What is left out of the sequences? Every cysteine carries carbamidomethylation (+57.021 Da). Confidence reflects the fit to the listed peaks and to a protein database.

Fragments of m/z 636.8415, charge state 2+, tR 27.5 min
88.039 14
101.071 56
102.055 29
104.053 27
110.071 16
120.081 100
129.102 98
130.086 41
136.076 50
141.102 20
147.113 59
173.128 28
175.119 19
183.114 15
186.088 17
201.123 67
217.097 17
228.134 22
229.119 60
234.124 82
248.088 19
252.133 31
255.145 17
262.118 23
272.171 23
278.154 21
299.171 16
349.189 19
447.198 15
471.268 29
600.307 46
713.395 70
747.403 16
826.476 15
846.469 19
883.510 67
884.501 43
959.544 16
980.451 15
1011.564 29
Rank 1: NFQGIIEAQPR - 99%
Molecular formula: C56H89N17O17 | Calculated monoisotopic mass: 1271.6622 Da | Precursor mass error: +4.9 ppm | Share of listed intensity explained: 41% | Bond coverage: 7 of 10 | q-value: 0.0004
Assignments: y(1) at 175.119, y(2) at 272.171, y(4) at 471.268, y(5) at 600.307, y(6) at 713.395, y(7) at 826.476, y(9) at 1011.564, b(2) at 262.118, b(4) at 447.198, y(2)-NH3 at 255.145, a(2) at 234.124, int(QGI) at 299.171, Q immonium at 101.071, E immonium at 102.055, F immonium at 120.081

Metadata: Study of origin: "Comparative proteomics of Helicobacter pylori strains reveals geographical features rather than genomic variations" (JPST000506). Protease for the digest: trypsin.